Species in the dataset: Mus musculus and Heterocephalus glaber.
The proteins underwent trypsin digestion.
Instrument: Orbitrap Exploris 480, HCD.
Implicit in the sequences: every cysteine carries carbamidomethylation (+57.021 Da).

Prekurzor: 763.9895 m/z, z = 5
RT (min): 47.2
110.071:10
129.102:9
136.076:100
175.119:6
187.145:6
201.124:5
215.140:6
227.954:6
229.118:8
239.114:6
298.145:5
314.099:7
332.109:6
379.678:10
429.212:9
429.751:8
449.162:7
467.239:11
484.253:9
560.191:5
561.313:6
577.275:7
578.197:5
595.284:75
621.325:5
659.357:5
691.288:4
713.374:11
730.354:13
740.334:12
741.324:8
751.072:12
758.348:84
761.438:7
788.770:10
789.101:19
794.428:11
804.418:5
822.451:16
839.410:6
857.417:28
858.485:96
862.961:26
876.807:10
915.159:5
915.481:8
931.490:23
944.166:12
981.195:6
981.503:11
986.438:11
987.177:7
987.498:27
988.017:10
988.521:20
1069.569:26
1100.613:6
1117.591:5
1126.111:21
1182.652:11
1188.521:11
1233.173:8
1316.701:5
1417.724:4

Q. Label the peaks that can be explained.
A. 175.12 y1 | 561.31 y4 | 761.44 y6 | 858.49 y7 | 429.75 y7^2+ | 1100.61 y9 | 1316.70 y11 | 1417.72 y12 | 794.43 y14^2+ | 862.96 y15^2+ | 931.49 y16^2+ | 621.33 y16^3+ | 988.02 y17^2+ | 1069.57 y18^2+ | 713.37 y18^3+ | 1126.11 y19^2+ | 751.07 y19^3+ | 1182.65 y20^2+ | 788.77 y20^3+ | 1233.17 y21^2+ | 822.45 y21^3+ | 876.81 y22^3+ | 915.16 y23^3+ | 944.17 y24^3+ | 987.18 y25^3+ | 239.11 b2 | 595.28 b5 | 298.15 b5^2+ | 758.35 b6 | 379.68 b6^2+ | 857.42 b7 | 429.21 b7^2+ | 1188.52 b10 | 1117.59 y19-NH3^2+ | 577.28 b5-H2O | 740.33 b6-H2O | 741.32 b6-NH3 | 839.41 b7-H2O | 730.35 a6 | 187.15 int. TL-CO | 201.12 int. SL | 215.14 int. TL | 229.12 int. LD | 314.10 int. ESD-H2O | 332.11 int. ESD | 110.07 imm H | 136.08 imm Y | 789.10 y20^3+ iso1 | 988.52 y17^2+ iso1

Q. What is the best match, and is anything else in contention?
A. HTLDQYVESDYTLLYLHHGLTSENKPSLSWLR (confidence 99%)